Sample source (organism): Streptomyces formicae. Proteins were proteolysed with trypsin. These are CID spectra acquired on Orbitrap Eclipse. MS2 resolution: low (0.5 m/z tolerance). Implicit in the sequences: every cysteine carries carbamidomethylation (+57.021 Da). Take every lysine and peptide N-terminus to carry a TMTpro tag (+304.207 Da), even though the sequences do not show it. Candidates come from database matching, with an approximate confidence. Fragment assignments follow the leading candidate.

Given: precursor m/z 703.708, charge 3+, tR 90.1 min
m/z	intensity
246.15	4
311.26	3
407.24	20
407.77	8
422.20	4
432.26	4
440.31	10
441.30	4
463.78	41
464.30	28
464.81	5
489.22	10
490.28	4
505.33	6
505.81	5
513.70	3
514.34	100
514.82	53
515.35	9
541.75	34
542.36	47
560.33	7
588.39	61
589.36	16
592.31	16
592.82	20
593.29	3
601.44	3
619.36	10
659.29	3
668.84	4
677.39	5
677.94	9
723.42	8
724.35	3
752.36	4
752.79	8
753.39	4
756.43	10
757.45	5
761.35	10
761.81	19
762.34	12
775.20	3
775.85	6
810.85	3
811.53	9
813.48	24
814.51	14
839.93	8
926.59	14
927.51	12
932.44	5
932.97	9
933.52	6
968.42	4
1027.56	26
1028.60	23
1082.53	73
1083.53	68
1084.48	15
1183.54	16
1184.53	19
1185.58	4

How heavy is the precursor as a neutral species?
A neutral mass of 2108.102 Da follows from (m/z − 1.00728) × 3.

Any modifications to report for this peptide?
No reportable modification.

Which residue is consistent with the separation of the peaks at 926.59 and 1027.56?
Difference 100.97, in line with threonine (T) (residue mass 101.05).

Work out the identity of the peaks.
514.34 (b8 2+), 1082.53 (y9), 588.39 (b3), 463.78 (b7 2+), 541.75 (y9 2+), 1027.56 (b8), 813.48 (b6), 407.24 (b6 2+), 761.81 (y14 2+), 1183.54 (y10), 592.31 (y10 2+), 589.36 (b3 isotope), 926.59 (b7), 814.51 (b6 isotope), 756.43 (b5), 489.22 (y4), 932.97 (b15 2+), 839.93 (b14 2+), 723.42 (y6), 560.33 (y5), 505.33 (b8-H2O 2+), 677.39 (y12 2+), 757.45 (b5 isotope), 432.26 (y3), 752.36 (y14-H2O 2+), 246.15 (y2), 490.28 (y4 isotope), 724.35 (y6 isotope)

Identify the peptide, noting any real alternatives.
SPVPAGITPDFYAGWAR, probability 99%

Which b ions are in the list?
b3, b5, b6, b7, b8, b14 and b15.

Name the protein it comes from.
Flagellar hook-length control protein FliK (KY5_7610, A0A291QM47), residues 83 to 99.

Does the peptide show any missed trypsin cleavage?
It has none.

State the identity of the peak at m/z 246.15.
Peak at m/z 246.15, assigned y2: the last 2 residues (AR), charge 1+.